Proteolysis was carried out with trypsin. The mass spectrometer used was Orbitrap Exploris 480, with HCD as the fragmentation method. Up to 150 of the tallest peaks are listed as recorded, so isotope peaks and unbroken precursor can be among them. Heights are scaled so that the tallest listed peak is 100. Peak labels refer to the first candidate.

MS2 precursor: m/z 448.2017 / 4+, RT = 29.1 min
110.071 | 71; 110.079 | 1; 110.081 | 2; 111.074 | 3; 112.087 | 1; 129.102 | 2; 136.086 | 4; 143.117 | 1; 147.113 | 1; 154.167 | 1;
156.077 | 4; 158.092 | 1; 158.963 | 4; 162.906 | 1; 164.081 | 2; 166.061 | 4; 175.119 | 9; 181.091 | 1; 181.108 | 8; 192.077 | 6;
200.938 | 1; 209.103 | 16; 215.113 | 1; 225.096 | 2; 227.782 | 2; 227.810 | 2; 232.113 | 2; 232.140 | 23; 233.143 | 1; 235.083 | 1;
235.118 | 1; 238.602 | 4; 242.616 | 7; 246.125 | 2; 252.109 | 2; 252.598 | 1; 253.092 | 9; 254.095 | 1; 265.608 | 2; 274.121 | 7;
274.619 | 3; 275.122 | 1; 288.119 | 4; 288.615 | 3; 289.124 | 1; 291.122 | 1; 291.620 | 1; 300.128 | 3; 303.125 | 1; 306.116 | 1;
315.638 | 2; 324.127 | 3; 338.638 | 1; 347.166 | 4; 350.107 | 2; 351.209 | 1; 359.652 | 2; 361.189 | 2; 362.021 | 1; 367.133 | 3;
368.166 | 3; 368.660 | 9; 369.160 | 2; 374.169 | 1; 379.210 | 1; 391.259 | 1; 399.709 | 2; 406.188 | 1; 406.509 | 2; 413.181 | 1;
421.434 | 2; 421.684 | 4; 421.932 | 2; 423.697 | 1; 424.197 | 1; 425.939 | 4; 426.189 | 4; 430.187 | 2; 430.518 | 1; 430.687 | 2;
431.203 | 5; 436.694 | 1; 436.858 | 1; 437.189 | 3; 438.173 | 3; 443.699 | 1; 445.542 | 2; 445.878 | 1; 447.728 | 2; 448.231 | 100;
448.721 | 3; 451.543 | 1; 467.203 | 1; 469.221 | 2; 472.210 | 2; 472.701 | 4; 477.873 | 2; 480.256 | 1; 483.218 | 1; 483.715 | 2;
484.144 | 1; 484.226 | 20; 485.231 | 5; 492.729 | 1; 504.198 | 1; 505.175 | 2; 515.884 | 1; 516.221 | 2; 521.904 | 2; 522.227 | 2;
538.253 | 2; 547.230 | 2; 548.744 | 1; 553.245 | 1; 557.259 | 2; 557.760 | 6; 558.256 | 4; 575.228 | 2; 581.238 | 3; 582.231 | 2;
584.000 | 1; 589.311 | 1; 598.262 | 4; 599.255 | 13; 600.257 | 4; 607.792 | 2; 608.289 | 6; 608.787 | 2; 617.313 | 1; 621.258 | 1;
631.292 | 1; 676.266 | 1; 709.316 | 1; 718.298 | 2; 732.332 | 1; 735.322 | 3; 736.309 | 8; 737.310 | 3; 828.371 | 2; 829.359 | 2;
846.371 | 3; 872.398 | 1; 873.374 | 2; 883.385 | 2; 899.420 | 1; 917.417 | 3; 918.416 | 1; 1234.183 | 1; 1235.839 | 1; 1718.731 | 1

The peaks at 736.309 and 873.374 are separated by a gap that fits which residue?
The residue matching the gap of 137.065 is histidine (H), residue mass 137.059.

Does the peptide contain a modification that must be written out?
Yes, it carries deamidation on N12.

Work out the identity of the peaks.
175.12	y1+
232.14	y2+
347.17	y3+
484.23	y4+
242.62	y4++
599.26	y5+
300.13	y5++
736.31	y6+
368.66	y6++
873.37	y7+
437.19	y7++
472.70	y8++
557.76	y10++
608.29	y11++
451.54	y12+++
1718.73	y15+
209.10	b2+
324.13	b3+
438.17	b4+
575.23	b5+
288.12	b5++
676.27	b6+
338.64	b6++
846.37	b8+
423.70	b8++
917.42	b9+
158.09	y1-NH3+
215.11	y2-NH3+
467.20	y4-NH3+
581.24	y5-H2O+
582.23	y5-NH3+
291.12	y5-H2O++
291.62	y5-NH3++
718.30	y6-H2O+
359.65	y6-H2O++
548.74	y10-H2O++
306.12	b3-H2O+
828.37	b8-H2O+
829.36	b8-NH3+
899.42	b9-H2O+
181.11	a2+
443.70	prec-H2O++++
225.10	internal-HD-CO
252.11	internal-NH
253.09	internal-HD
275.12	internal-HH
367.13	internal-HDN
379.21	internal-GLAH
505.18	internal-HN[Deamidated]HD
110.07	H immonium
112.09	R-NH3 immonium
111.07	H immonium iso1
233.14	y2+ iso1
254.10	internal-HD iso1
369.16	y6++ iso1
424.20	b8++ iso1
485.23	y4+ iso1
558.26	y10++ iso1
600.26	y5+ iso1
608.79	y11++ iso1
737.31	y6+ iso1
918.42	b9+ iso1

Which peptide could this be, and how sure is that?
AHDNHTGLAHHN[Deamidated]HDGR - confident

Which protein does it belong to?
Ott protein (Q62014), residues 161 to 176 (other genes whose proteins hold it: 1).

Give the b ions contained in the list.
b2, b3, b4, b5, b6, b8 and b9.